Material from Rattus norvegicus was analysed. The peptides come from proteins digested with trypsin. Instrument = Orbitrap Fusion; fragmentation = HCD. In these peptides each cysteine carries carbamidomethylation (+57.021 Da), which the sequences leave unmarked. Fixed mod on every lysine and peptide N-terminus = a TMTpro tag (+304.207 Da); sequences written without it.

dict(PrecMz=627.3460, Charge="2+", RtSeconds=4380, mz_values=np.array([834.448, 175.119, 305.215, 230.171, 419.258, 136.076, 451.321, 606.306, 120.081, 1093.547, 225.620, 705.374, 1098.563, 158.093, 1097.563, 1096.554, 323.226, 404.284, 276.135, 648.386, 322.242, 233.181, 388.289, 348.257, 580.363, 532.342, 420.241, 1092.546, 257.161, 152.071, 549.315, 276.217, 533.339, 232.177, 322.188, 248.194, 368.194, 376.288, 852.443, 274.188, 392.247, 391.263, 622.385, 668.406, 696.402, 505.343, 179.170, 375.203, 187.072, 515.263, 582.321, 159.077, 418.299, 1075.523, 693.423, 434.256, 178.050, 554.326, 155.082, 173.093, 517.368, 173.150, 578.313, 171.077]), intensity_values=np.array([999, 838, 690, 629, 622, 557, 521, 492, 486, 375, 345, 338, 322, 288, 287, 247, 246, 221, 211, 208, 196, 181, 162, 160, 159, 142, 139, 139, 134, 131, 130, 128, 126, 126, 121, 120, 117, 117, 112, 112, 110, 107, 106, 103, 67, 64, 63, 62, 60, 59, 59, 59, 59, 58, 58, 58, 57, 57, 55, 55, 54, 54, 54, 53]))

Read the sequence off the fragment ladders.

The precursor m/z of 627.3460 at charge 2+ translates to a neutral mass of 1252.677 Da.

Series: y; read from: C-terminus; start: water plus a proton (19.018):
y1 175.119: +156.101 = R
y2 274.188: +99.069 = V
y4 549.315: +275.127 = tentatively F + Q, order unknown
y5 648.386: +99.071 = V
y? 834.448: +186.062 = tentatively W, or A + D, or E + G, order unknown
How far from the last y ion to MH+? 419.24 = D with the terminal +304.21

b fragments, read from the N-terminus, starting with one proton (1.007):
b1 420.241: +419.234 = D with the terminal +304.21
b? 606.306: +186.065 = tentatively W, or A + D, or E + G, order unknown
b? 705.374: +99.068 = V
b? 852.443: +147.069 = F
From the last b ion up to MH+ less water: 383.23 = a gap that this step does not resolve

b 852.443 plus y 274.188 differs from the neutral mass plus two protons by 128.06 = Q

From these steps alone: D<gap 186.065>VFQVR.

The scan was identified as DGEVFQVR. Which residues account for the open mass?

186.065 Da is GE, whose residues add up to 186.064.
The whole peptide comes to 1252.674 Da, against 1252.677 measured.

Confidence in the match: confident, 99%
Ions assigned: Imm-F 120.081, y1-NH3 158.093, y1 175.119, y2-NH3 257.161, y2 274.188, intact tag 305.215, int VFQ 375.203, a1 392.247, b1 420.241, y4 549.315, a3 578.313, b3 606.306, y5 648.386, b4 705.374, y7 834.448, b5 852.443